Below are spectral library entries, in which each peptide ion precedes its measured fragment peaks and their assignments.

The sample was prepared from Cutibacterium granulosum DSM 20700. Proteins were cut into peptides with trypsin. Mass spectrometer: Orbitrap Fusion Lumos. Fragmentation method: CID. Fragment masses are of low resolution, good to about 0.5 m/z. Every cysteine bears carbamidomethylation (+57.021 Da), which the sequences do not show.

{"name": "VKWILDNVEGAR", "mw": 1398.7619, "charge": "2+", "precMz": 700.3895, "peaks": {"228.2": [152, "b2"], "298.1": 89, "300.2": 93, "303.2": [136, "y3"], "343.2": 126, "369.2": [68, "b6-H2O++"], "411.3": 109, "414.2": [372, "b3"], "415.2": 115, "432.2": [207, "y4"], "433.2": [80, "y4 13C"], "456.2": 322, "468.3": 70, "477.2": 229, "499.3": [82, "a4"], "527.2": [268, "b4"], "528.3": [125, "b4 13C"], "531.4": [92, "y5"], "552.5": 86, "569.5": 107, "570.4": 64, "590.3": 80, "602.0": 94, "640.5": [283, "b5"], "641.5": [124, "b5 13C"], "645.4": [640, "y6"], "646.3": [216, "y6 13C"], "647.3": 363, "648.5": 156, "651.2": 225, "683.4": 140, "692.1": 333, "718.4": 207, "736.5": 111, "737.4": 63, "754.6": 180, "755.5": [347, "b6"], "756.5": [133, "b6 13C"], "760.4": [658, "y7"], "761.4": [334, "y7 13C"], "762.4": 71, "819.5": 67, "873.5": [856, "y8"], "874.5": [419, "y8 13C"], "875.5": 103, "876.5": 157, "924.5": 119, "933.5": 147, "934.5": 103, "968.6": [87, "b8"], "969.6": [91, "y9-NH3"], "986.6": [486, "y9"], "987.6": [372, "y9 13C"], "988.6": 99, "990.5": 423, "991.5": 176, "1097.7": [100, "b9"], "1098.7": 93, "1103.6": 104, "1104.7": 66, "1172.7": [1000, "y10"], "1173.6": [811, "y10 13C"], "1174.7": 333, "1226.7": 86}}
Assignment confidence: 99%

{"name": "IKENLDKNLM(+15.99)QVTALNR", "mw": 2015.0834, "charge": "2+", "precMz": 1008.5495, "peaks": {"402.3": [113, "y3"], "458.3": 64, "459.3": 45, "472.1": 56, "473.4": [105, "y4"], "551.3": 43, "574.4": [162, "y5"], "581.3": [54, "b5-NH3"], "651.6": 44, "664.5": 60, "673.4": [46, "y6"], "696.4": [80, "b6-NH3"], "713.4": [366, "b6"], "755.5": 63, "757.5": [59, "y13-H2O++"], "763.3": 44, "777.5": 105, "801.5": [141, "y7"], "817.1": 42, "834.4": 83, "841.6": [149, "b7"], "842.7": [78, "b7 13C"], "851.6": 75, "852.5": 76, "874.2": 52, "884.5": 60, "888.4": [103, "y15++"], "901.8": 46, "902.4": 53, "921.5": [52, "b16++"], "938.5": [44, "b8-NH3"], "944.5": 55, "948.5": [173, "y8"], "952.6": 46, "956.4": 59, "964.7": 72, "967.6": 207, "968.4": 368, "969.2": 76, "973.5": 63, "974.4": 103, "976.6": 1000, "977.2": 487, "987.8": 51, "990.6": 347, "991.7": 427, "997.5": 93, "999.9": 158, "1000.6": 60, "1068.7": [84, "b9"], "1111.8": 125, "1153.8": 50, "1175.8": [109, "y10"], "1176.6": 174, "1215.8": [60, "b10"], "1240.8": 102, "1303.8": [334, "y11"], "1304.9": [198, "y11 13C"], "1379.0": 77, "1418.8": [100, "y12"], "1419.7": [63, "y12 13C"], "1442.9": [67, "b12"], "1615.0": [62, "b14"], "1843.0": 47}}
Assignment confidence: 99%

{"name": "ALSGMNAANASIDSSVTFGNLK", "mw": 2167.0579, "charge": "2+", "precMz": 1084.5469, "peaks": {"431.3": [230, "y4"], "578.4": [151, "y5"], "628.3": [102, "b7-NH3"], "653.4": 503, "654.4": 114, "679.4": [391, "y6"], "680.4": 292, "698.4": [189, "b8-H2O"], "717.4": 104, "778.5": [152, "y7"], "865.6": [129, "y8"], "866.5": 131, "885.5": 148, "902.5": 183, "949.8": 205, "952.6": [191, "y9"], "953.6": 202, "978.5": 155, "984.6": 103, "989.6": 102, "990.5": 124, "992.9": 137, "993.7": 164, "1040.6": 114, "1049.7": 121, "1059.3": 98, "1067.7": [787, "y10"], "1068.6": [389, "y10 13C"], "1069.6": 112, "1076.4": 124, "1180.7": [170, "y11"], "1181.7": 170, "1191.8": 99, "1204.6": 124, "1205.5": 112, "1217.6": 125, "1267.7": [447, "y12"], "1268.7": [417, "y12 13C"], "1269.7": 203, "1292.8": 120, "1298.7": 396, "1299.4": 236, "1338.8": [199, "y13"], "1339.8": 248, "1346.8": 295, "1360.7": 109, "1392.8": 93, "1452.8": [183, "y14"], "1453.9": 382, "1454.8": 229, "1473.9": 190, "1484.1": 112, "1497.9": 121, "1518.0": 1000, "1519.0": 576, "1523.9": [258, "y15"], "1524.9": 322, "1525.9": 133, "1573.9": 99, "1594.9": [104, "y16"], "1595.9": [126, "y16 13C"], "1633.0": 94, "1709.9": [177, "a18"], "1710.9": 173}}
Assignment confidence: 90%